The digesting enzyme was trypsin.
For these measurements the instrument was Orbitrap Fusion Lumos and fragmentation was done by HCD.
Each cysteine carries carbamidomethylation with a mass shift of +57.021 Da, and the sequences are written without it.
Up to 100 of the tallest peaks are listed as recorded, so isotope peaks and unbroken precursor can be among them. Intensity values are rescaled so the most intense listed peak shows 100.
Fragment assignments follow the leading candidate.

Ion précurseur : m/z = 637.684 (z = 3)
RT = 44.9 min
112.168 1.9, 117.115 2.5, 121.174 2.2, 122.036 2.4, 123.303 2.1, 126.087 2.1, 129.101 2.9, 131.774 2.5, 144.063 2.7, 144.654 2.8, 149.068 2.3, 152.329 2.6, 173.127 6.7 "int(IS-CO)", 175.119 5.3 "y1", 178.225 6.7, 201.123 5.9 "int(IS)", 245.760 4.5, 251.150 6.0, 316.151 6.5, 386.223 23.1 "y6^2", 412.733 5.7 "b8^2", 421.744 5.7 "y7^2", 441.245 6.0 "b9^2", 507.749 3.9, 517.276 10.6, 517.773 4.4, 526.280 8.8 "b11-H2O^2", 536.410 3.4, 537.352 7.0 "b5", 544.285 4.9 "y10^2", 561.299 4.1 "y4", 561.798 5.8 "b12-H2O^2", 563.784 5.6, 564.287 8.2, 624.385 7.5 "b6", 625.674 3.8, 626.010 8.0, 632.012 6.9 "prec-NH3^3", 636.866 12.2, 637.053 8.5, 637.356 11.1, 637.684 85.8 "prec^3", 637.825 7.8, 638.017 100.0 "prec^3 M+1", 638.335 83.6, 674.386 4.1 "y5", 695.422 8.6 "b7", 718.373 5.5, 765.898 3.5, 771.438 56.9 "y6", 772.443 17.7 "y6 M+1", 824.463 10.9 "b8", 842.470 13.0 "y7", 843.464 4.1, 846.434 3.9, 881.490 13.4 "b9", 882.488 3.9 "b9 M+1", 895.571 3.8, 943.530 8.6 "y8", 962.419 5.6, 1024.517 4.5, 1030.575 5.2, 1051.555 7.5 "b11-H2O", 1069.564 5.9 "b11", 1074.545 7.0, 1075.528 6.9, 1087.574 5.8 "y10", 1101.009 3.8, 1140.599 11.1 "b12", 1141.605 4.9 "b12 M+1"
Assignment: RLGPISAEGSTAPLEKER
Chance of being right: 0.99
Modified residues: none
Matched intensity: 62%
Backbone bonds with an ion: 11 of 17
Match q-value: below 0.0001
Residues the ladder does not order: R1-I5, E15-E17